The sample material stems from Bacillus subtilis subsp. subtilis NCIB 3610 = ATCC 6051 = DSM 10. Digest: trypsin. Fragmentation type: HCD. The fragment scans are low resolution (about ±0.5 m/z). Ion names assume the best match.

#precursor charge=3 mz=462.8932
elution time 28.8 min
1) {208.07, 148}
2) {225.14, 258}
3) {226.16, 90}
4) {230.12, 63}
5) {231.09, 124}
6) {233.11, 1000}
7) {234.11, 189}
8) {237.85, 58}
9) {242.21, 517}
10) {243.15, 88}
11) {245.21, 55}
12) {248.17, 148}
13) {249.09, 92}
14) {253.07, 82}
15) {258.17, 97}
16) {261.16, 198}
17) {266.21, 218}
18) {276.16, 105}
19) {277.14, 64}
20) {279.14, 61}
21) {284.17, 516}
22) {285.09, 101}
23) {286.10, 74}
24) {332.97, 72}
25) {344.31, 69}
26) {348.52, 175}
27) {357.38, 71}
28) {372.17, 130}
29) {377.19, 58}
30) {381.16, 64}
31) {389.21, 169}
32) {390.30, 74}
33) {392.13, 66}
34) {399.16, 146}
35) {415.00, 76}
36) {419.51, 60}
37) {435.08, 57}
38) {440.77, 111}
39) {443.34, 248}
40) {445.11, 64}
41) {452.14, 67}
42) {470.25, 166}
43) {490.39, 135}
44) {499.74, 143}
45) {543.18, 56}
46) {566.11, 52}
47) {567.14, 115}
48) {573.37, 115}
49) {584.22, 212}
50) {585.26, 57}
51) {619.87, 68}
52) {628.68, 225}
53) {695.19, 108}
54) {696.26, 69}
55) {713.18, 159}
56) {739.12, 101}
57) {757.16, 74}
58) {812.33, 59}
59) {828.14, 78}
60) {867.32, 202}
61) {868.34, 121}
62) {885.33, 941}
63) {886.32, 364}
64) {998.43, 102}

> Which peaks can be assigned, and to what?
  225.14 b2-NH3
  242.21 b2
  266.21 y2-H2O
  284.17 y2
  357.38 y6^2
  372.17 b3-NH3
  381.16 y3-H2O
  389.21 b3
  399.16 y3
  443.34 y8^2
  452.14 y4-H2O
  470.25 y4
  499.74 y9^2
  543.18 b10-H2O^2
  573.37 y10^2
  584.22 y5
  585.26 y5+i
  713.18 y6
  867.32 y8-H2O
  868.34 y8-H2O+i
  885.33 y8
  886.32 y8+i
  998.43 y9

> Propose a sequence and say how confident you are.
LQFIGDENADHK (prob. 0.99)

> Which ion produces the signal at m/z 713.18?
What appears at m/z 713.18 is y6, namely the last 6 residues (ENADHK), charge 1+.